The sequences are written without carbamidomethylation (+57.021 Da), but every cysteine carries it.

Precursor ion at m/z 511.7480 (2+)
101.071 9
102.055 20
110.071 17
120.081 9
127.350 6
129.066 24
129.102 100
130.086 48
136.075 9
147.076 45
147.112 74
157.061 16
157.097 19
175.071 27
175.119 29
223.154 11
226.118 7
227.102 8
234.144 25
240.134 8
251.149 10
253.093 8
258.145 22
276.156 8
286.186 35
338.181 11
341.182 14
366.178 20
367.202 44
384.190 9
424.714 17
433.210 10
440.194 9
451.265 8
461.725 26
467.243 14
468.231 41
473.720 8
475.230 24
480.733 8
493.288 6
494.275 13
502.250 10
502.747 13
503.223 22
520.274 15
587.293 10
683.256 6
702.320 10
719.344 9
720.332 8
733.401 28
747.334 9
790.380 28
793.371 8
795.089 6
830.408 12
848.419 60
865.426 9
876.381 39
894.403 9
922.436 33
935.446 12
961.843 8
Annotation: y1 = 147.112, y2 = 276.156, y4 = 520.274, y6 = 733.401, y6++ = 367.202, y7 = 848.419, y7++ = 424.714, y8 = 935.446, y8++ = 468.231, b2 = 175.071, b5 = 503.223, b7 = 747.334, b8 = 876.381, y1-H2O = 129.102, y1-NH3 = 130.086, y2-H2O = 258.145, y7-H2O = 830.408, b2-H2O = 157.061, a2 = 147.076, a7 = 719.344, p-H2O++ = 502.747, imm(E) = 102.055, imm(F) = 120.081
Candidate: SSDGRPFEK, secure
PTMs: none
Chemical formula: C43H67N13O16
Explained intensity: 56%
Cleavages seen: 6 of 8
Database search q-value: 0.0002
Neutral mass: 1021.481 Da

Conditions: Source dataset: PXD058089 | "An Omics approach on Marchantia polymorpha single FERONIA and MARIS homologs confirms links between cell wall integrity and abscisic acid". The origin of the sample is Marchantia polymorpha. Recorded for this sample: run type: fraction series; material: thallus with rhizoids; pooled conditions: Tak-1, Tak-2, Mpfer-1, Mpmri-1; extract: strong cation exchange fractionation; fraction: SCX fraction 8. Digestion protease: trypsin. Peptides were fragmented with HCD and the spectra were recorded on Q Exactive Plus.